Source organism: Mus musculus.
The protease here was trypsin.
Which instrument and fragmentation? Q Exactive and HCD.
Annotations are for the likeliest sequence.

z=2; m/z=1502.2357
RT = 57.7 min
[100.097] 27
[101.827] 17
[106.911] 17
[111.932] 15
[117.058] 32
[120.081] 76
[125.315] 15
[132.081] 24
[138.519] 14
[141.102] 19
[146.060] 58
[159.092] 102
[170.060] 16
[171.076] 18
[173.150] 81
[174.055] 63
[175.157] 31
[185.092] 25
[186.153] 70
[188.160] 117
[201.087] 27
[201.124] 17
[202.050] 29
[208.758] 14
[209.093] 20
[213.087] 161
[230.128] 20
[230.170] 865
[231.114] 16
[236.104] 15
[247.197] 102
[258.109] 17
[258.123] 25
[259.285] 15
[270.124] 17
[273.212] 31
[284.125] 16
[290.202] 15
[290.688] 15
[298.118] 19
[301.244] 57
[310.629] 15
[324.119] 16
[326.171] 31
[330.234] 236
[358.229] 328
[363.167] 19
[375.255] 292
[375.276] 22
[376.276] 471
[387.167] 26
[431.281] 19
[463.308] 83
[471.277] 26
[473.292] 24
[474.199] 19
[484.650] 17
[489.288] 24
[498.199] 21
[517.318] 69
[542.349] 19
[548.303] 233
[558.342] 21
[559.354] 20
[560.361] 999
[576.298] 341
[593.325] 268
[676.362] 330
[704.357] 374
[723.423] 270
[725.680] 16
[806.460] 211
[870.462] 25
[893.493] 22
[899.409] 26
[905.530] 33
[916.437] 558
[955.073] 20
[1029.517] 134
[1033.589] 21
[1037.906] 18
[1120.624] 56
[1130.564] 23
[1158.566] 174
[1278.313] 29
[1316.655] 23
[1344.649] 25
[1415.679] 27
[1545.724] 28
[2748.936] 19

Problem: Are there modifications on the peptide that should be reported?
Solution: Yes, this peptide carries a TMT 6/10/11-plex tag on the N-terminus, dioxidation on W2, oxidation on M17 and a TMT 6/10/11-plex tag on K21.

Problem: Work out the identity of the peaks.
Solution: y(1) (376.28) | y(2) (463.31) | y(3) (560.36) | y(4) (723.42) | y(5) (870.46) | b(1) (358.23) | b(2) (576.30) | b(3) (704.36) | b(5) (916.44) | b(6) (1029.52) | b(7) (1158.57) | b(8) (1344.65) | b(9) (1415.68) | y(3)-H2O (542.35) | y(5)-CH4SO (806.46) | y(6)-CH4SO (905.53) | y(8)-CH4SO (1033.59) | y(9)-CH4SO (1120.62) | b(5)-NH3 (899.41) | a(1) (330.23) | a(2) (548.30) | a(3) (676.36) | a(7) (1130.56) | a(8) (1316.66) | internal PS (185.09) | internal AE (201.09) | internal PD (213.09) | internal WA-CO (230.13) | internal EQ (258.11) | internal WA (258.12) | internal PDI (326.17) | internal QFS (363.17) | internal EWA (387.17) | F immonium (120.08) | W immonium (159.09) | tag ion (230.17)

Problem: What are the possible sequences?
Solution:
- [+229.1629]-QW[+31.9898]QPDIEWAEQFSGAVM[+15.9949]YPSK[+229.1629]	90%

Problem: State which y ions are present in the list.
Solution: y1, y2, y3, y4 and y5.